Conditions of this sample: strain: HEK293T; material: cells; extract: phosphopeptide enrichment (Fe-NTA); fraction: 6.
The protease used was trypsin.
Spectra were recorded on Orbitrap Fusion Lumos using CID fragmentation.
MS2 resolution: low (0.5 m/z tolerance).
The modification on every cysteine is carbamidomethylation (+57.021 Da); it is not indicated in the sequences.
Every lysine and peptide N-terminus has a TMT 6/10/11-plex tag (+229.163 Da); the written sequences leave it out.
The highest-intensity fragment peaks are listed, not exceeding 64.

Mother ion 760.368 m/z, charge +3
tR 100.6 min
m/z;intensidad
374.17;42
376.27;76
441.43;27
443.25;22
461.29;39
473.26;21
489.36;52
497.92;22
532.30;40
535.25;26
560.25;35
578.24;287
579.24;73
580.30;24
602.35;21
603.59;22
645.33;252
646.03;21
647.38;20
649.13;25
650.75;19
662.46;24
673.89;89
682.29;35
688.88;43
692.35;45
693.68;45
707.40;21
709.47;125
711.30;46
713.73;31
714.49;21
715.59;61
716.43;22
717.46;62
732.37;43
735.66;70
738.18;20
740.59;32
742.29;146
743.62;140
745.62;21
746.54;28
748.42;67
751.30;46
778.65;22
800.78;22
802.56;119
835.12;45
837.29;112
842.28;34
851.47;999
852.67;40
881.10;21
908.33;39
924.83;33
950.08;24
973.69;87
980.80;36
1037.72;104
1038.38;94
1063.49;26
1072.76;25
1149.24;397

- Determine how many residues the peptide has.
  19 residues.

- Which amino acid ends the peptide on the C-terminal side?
  It is valine (V).

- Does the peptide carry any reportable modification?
  Yes, this peptide has phosphorylation on S9.

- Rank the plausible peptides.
  1. TTHLAGALS[+79.9663]PGEAWPFESV - near certain, 99%

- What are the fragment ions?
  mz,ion
532.30,b_9-H3PO4++
578.24,y_5
579.24,y_5 isotope
673.89,b_12-H3PO4++
682.29,b_4
709.47,b_13-H3PO4++
802.56,b_14-H3PO4++
851.47,b_14++
973.69,b_16++
1037.72,b_17++

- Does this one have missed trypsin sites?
  Missed sites: 0.